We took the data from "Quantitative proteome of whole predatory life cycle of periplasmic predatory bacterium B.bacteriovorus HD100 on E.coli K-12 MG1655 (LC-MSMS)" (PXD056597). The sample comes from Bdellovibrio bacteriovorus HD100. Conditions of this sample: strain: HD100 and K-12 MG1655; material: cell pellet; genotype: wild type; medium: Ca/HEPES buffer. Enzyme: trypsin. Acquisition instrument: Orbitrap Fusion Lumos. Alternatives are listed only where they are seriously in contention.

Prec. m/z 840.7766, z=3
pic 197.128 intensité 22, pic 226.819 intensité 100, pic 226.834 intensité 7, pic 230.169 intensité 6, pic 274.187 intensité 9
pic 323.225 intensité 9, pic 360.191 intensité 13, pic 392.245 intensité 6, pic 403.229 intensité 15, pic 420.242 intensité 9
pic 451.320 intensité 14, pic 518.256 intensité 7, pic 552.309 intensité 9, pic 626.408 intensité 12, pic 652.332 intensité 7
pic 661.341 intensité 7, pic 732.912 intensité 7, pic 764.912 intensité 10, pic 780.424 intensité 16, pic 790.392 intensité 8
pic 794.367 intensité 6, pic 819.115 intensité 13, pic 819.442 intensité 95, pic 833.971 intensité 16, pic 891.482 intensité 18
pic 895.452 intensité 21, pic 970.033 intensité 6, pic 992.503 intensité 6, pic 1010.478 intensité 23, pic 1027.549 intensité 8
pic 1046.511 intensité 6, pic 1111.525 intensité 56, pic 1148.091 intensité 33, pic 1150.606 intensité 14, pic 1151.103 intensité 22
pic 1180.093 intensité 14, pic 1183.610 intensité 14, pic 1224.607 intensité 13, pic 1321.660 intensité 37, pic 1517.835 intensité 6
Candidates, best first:
* [+304.2071]-DAM[+15.9949]TDK[+304.2071]IEVVFEDEVR: probable, 90%
Modifications: a TMTpro tag on the N-terminus, oxidation on M3 and a TMTpro tag on K6 | Molecular formula: C97[13C]14H180N22[15N]4O37S | Matched intensity: 28% | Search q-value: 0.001 | Protein match: Uncharacterized protein (Bd1320, Q6MND8) | Residues: 124-139 | Organism: Bdellovibrio bacteriovorus | Order not fixed by the main ion series: A2-T4, K6-E8, F11-E12, V15-R16
Interpreted peaks:
| m/z | ion |
|---|---|
| 819.442 | precursor-CH4SO(3+) |
| 891.482 | y12(2+) |
| 833.971 | y11(2+) |
| 403.229 | y3 |
| 764.912 | b8(2+) |
| 420.242 | b1 |
| 274.187 | y2 |
| 790.392 | b5-CH4SO |
| 518.256 | y4 |
| 794.367 | y6 |
| 992.503 | y8 |
| 392.245 | a1 |